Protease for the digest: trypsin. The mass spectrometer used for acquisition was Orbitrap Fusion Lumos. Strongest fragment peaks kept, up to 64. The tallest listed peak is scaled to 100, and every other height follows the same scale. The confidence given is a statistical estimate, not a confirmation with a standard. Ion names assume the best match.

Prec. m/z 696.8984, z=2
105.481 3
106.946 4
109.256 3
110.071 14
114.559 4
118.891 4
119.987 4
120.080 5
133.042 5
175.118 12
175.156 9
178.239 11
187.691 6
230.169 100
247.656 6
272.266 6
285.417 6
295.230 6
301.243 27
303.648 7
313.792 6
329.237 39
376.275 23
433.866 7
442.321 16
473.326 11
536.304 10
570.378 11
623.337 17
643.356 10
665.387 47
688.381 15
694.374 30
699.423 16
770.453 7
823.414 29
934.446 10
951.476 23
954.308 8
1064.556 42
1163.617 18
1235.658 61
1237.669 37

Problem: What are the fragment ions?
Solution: imm C(cam) 133.04, intact tag 230.17, a1 301.24, b1 329.24, y1 376.28, b2 442.32, y2 536.30, b3 570.38, y3 623.34, precursor-NH3 2+ 688.38, y4 694.37, b4 699.42, b5 770.45, y5 823.41, y6-NH3 934.45, y6 951.48, y7 1064.56

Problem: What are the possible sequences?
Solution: (+229.16)-VLQEASC(+57.02)K(+229.16)
Estimated confidence: 99%
Close rivals: none close

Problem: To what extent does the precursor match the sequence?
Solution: The calculated m/z equals 696.8997; accordingly, the error equals -1.9 ppm.

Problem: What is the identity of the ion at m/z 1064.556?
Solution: m/z 1064.556, ion y7, the last 7 residues (LQEASCK), charge 1+.